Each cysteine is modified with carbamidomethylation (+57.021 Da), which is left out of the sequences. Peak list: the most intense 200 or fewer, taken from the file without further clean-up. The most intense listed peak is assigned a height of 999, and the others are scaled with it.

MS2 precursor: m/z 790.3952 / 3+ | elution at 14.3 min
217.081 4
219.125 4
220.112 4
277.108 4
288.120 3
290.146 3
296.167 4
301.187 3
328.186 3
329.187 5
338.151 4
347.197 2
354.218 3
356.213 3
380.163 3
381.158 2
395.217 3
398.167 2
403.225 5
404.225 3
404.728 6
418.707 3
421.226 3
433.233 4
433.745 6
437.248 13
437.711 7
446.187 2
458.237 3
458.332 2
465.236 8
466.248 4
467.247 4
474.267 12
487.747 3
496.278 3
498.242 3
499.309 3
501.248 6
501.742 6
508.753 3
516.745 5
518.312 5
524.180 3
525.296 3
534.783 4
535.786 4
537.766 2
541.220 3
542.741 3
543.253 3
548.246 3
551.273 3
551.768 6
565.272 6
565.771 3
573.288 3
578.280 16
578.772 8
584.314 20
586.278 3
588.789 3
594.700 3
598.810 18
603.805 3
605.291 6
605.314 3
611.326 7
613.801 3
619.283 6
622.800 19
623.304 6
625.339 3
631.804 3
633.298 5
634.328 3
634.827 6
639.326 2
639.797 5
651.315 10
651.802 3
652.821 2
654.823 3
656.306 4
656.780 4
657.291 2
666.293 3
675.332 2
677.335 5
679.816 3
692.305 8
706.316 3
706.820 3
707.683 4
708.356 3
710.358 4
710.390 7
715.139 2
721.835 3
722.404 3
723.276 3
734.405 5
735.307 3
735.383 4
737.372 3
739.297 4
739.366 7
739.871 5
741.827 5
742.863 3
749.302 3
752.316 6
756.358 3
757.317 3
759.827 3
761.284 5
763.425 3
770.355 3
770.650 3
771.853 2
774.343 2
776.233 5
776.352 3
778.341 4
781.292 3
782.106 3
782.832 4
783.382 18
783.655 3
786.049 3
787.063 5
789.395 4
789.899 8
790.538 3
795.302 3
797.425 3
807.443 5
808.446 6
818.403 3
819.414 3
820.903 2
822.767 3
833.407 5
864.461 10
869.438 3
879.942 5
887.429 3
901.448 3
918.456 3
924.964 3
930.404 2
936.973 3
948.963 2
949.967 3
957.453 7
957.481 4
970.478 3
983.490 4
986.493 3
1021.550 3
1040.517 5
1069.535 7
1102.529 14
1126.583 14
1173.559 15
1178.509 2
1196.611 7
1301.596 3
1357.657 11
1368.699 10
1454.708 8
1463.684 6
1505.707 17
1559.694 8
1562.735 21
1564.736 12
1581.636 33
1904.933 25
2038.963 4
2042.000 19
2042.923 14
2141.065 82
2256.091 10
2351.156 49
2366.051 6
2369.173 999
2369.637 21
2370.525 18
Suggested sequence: LDVHGNVEHTAAGGFGPVHALDR, probable, 90%
Modifications: none | Mass error: -1.5 ppm | Bond coverage: 18 of 22 | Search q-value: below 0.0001 | Source protein: Citramalate synthase (Amuc_2039, B2UP78) | Residues: 426-448 | Precursor neutral mass: 2368.164 Da | Order taken from the database: G5-V7, E8-H9, D22-R23
Matched peaks: y_2 (290.146), y_3 (403.225), y_4 (474.267), y_5 (611.326), y_6 (710.390), y_7 (807.443), y_8 (864.461), y_10²⁺ (534.783), y_12 (1196.611), y_12²⁺ (598.810), y_13²⁺ (634.328), y_14 (1368.699), y_19 (1904.933), y_20 (2042.000), y_21 (2141.065), y_22 (2256.091), b_3 (328.186), b_7 (735.383), b_9²⁺ (501.248), b_10 (1102.529), b_10²⁺ (551.768), b_11 (1173.559), b_12²⁺ (622.800), b_13²⁺ (651.315), b_14²⁺ (679.816), b_15 (1505.707), b_16 (1562.735), b_18²⁺ (879.942), b_21²⁺ (1040.517), y_7-H2O²⁺ (395.217), b_6-NH3 (619.283), b_10-NH3²⁺ (543.253), b_11-H2O²⁺ (578.280), b_11-NH3²⁺ (578.772), b_12-H2O²⁺ (613.801), parent (2369.173), y_3 isotope (404.225), b_12²⁺ isotope (623.304)

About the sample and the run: The biological source of the sample is Akkermansia muciniphila ATCC BAA-835. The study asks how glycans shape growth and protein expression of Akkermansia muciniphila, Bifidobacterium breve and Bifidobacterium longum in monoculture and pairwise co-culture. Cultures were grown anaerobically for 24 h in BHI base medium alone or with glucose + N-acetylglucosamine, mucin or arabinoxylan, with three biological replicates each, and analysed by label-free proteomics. Sample details: strain: ATCC BAA-835; treatment: monoculture; medium: BHI base medium; material: cell pellet; time: 24 h. Digestion enzyme: trypsin. MS/MS acquired on timsTOF Pro.